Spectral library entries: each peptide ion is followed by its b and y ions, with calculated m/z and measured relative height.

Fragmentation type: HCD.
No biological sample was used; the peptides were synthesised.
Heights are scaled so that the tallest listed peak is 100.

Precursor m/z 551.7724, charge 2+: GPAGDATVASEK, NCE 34
[
948.463 / 100 y10
155.081 / 92 b2
877.426 / 91 y9
705.378 / 37 y7
226.119 / 33 b3
523.262 / 25 y11(2+)
634.341 / 24 y6
434.225 / 23 y4
820.405 / 22 y8
363.187 / 21 y3
147.113 / 17 y1
533.293 / 13 y5
398.167 / 11 b5
283.140 / 9 b4
276.155 / 4 y2
]

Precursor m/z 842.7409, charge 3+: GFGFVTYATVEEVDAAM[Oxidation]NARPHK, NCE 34
[
205.097 / 100 b2
262.119 / 84 b3
147.113 / 77 y1
1483.696 / 44 y13
1011.515 / 40 y9
842.410 / 24 y15(2+)
1126.542 / 24 y10
381.224 / 20 y3
1190.555 / 16 b22(2+)
869.441 / 16 y7
537.326 / 12 y4
]

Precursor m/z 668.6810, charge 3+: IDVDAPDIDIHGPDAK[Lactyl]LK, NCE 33
[
745.896 / 100 y13(2+)
800.451 / 95 y7
229.118 / 87 b2
937.510 / 71 y8
781.415 / 32 y14(2+)
1165.621 / 31 y10
838.928 / 27 y15(2+)
839.415 / 24 b8
531.350 / 23 y4
1050.594 / 23 y9
639.856 / 23 y11(2+)
743.430 / 23 y6
147.113 / 20 y1
260.197 / 20 y2
1490.785 / 19 y13
469.259 / 16 y8(2+)
611.304 / 14 b6
888.462 / 13 y16(2+)
945.976 / 10 y17(2+)
525.801 / 10 y9(2+)
1393.732 / 9 y12
583.314 / 9 y10(2+)
460.313 / 9 y3
443.214 / 8 b4
697.370 / 8 y12(2+)
1278.705 / 6 y11
328.187 / 5 b3
602.796 / 3 b11(2+)
726.330 / 3 b7
514.251 / 2 b5
646.377 / 2 y5
]

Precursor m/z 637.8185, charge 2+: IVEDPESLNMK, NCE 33
[
818.408 / 100 y7
1062.477 / 57 y9
213.160 / 45 b2
933.435 / 26 y8
392.196 / 23 y3
592.312 / 23 y5
1161.546 / 20 y10
147.113 / 19 y1
409.707 / 18 y7(2+)
505.280 / 7 y4
278.153 / 6 y2
342.202 / 5 b3
721.355 / 5 y6
]

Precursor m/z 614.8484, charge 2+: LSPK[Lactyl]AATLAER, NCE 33
[
514.790 / 100 y9(2+)
731.405 / 74 y7
1028.573 / 35 y9
175.119 / 32 y1
931.521 / 23 y8
660.367 / 22 y6
298.176 / 17 b3
201.123 / 9 b2
589.330 / 8 y5
558.306 / 5 y10(2+)
488.283 / 5 y4
466.264 / 4 y8(2+)
375.199 / 3 y3
1115.605 / 2 y10
304.162 / 1 y2
427.753 / 1 b8(2+)
]

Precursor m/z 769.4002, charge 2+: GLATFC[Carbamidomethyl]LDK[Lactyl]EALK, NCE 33
[
171.113 / 100 b2
888.504 / 89 y7
775.420 / 73 y6
660.393 / 48 y5
242.150 / 47 b3
147.113 / 39 y1
331.234 / 31 y3
343.198 / 26 b4
460.277 / 25 y4
260.197 / 21 y2
490.266 / 5 b5
]

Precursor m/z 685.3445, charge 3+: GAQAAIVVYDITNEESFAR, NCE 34
[
175.119 / 100 y1
953.432 / 87 y8
852.385 / 55 y7
480.257 / 44 y4
609.299 / 40 y5
512.283 / 39 b6
257.124 / 36 b3
399.199 / 35 b5
1344.607 / 32 y11
738.342 / 31 y6
1181.543 / 30 y10
1066.516 / 25 y9
328.162 / 24 b4
129.066 / 21 b2
611.351 / 16 b7
1443.675 / 13 y12
246.156 / 13 y2
393.224 / 7 y3
710.420 / 6 b8
672.807 / 5 y11(2+)
1542.743 / 4 y13
]

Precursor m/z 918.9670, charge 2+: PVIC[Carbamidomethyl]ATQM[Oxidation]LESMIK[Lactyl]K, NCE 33
[
197.128 / 100 b2
347.229 / 61 y2
147.113 / 29 y1
310.213 / 29 b3
807.428 / 26 y6
678.385 / 22 y5
1367.691 / 20 y11
1296.654 / 18 y10
460.313 / 16 y3
920.512 / 16 y7
591.353 / 12 y4
1067.547 / 11 y8
]

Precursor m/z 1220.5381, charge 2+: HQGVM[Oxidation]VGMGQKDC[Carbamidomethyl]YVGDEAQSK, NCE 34
[
266.125 / 100 b2
734.332 / 55 y7
234.145 / 54 y2
422.215 / 40 b4
562.283 / 34 y5
833.400 / 29 y8
433.241 / 25 y4
]

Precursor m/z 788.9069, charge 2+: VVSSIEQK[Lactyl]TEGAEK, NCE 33
[
1378.670 / 100 y12
1091.521 / 95 y9
147.113 / 66 y1
199.144 / 63 b2
634.304 / 60 y6
834.420 / 55 y7
962.479 / 54 y8
404.214 / 42 y4
1291.638 / 24 y11
533.257 / 24 y5
1204.606 / 23 y10
546.264 / 18 y9(2+)
276.155 / 18 y2
286.176 / 15 b3
739.373 / 11 y13(2+)
472.258 / 9 b8(2+)
]

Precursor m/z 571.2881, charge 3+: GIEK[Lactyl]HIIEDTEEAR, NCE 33
[
849.358 / 100 y7
962.443 / 100 y8
720.316 / 72 y6
605.289 / 67 y5
1075.527 / 54 y9
246.156 / 46 y2
375.199 / 46 y3
175.119 / 45 y1
606.796 / 38 y10(2+)
750.414 / 38 b6
504.241 / 34 y4
637.330 / 33 b5
171.113 / 32 b2
1212.585 / 23 y10
771.376 / 20 y12(2+)
706.854 / 15 y11(2+)
863.499 / 12 b7
669.333 / 9 b11(2+)
303.148 / 6 y5(2+)
992.541 / 5 b8
554.288 / 4 b9(2+)
]

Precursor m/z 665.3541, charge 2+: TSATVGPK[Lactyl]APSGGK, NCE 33
[
870.468 / 100 y9
445.241 / 63 y5
813.446 / 39 y8
516.278 / 25 y6
969.536 / 21 y10
435.738 / 14 y9(2+)
361.172 / 12 b4
407.227 / 12 y8(2+)
189.087 / 10 b2
1070.584 / 10 y11
260.124 / 8 b3
261.156 / 6 y3
716.394 / 4 y7
1141.621 / 4 y12
485.272 / 4 y10(2+)
348.188 / 3 y4
147.113 / 2 y1
460.240 / 2 b5
443.237 / 1 b9(2+)
204.134 / 1 y2
592.301 / 1 b13(2+)
535.796 / 1 y11(2+)
1228.653 / 1 y13
885.468 / 1 b9
535.280 / 1 b11(2+)
571.314 / 1 y12(2+)
358.701 / 1 y7(2+)
]